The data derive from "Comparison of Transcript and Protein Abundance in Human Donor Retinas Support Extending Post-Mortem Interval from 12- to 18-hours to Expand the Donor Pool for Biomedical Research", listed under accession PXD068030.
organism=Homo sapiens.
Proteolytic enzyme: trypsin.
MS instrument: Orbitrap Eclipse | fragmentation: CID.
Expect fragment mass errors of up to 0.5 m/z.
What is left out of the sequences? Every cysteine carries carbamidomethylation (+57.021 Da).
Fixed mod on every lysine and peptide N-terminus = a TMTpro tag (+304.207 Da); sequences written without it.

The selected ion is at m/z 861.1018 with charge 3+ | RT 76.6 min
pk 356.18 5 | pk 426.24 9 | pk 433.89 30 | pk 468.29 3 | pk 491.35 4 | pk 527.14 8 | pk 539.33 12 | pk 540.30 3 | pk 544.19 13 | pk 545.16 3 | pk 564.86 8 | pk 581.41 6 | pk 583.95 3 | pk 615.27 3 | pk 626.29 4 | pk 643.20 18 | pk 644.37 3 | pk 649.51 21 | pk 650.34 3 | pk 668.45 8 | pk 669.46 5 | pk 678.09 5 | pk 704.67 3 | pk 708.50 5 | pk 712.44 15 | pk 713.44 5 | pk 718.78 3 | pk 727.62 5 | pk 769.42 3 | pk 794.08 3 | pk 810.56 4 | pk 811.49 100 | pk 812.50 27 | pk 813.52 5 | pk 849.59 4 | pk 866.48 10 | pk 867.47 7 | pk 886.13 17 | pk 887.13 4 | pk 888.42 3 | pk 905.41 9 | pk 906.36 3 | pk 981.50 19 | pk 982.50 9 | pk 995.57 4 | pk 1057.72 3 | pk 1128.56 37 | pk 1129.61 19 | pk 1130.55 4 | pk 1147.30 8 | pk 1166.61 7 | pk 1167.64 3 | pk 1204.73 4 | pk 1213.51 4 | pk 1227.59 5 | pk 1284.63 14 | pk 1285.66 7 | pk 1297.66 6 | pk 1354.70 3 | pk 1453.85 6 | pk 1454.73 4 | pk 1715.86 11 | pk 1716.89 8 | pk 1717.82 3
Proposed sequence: YIMVPSGNMGVFDPTEIHNR
Confidence: high, 99%
Monoisotopic mass: 2580.2790 Da | Share of listed intensity explained: 84% | Backbone bonds with an ion: 16 of 19 | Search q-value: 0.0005 | Protein match: Protein cornichon homolog 4 (CNIH4, Q9P003) | Neutral mass: 2580.284 Da
What each peak is: 426.24 [y3 +HNR]; 539.33 [y4 +I]; 668.45 [y5 +E]; 769.42 [y6 +T]; 866.48 [y7 +P]; 433.89 [y7++]; 981.50 [y8 +D]; 491.35 [y8++]; 1128.56 [y9 +F]; 564.86 [y9++]; 1227.59 [y10 +V]; 1284.63 [y11 +G]; 643.20 [y11++]; 708.50 [y12++ +M]; 794.08 [y14++ +GN]; 886.13 [y16++ +PS]; 1057.72 [y19++ +IMV]; 468.29 [b1 +Y]; 581.41 [b2 +I]; 712.44 [b3 +M]; 811.49 [b4 +V]; 995.57 [b6 +PS]; 1166.61 [b8 +GN]; 1297.66 [b9 +M]; 649.51 [b9++]; 1354.70 [b10 +G]; 678.09 [b10++]; 1453.85 [b11 +V]; 727.62 [b11++]; 1715.86 [b13 +FD]; 1147.30 [b18++]; 540.30 [y4 13C]; 669.46 [y5 13C]; 713.44 [b3 13C]; 812.50 [b4 13C]; 867.47 [y7 13C]; 982.50 [y8 13C]; 1129.61 [y9 13C]; 1167.64 [b8 13C]; 1285.66 [y11 13C]; 1454.73 [b11 13C]; 1716.89 [b13 13C]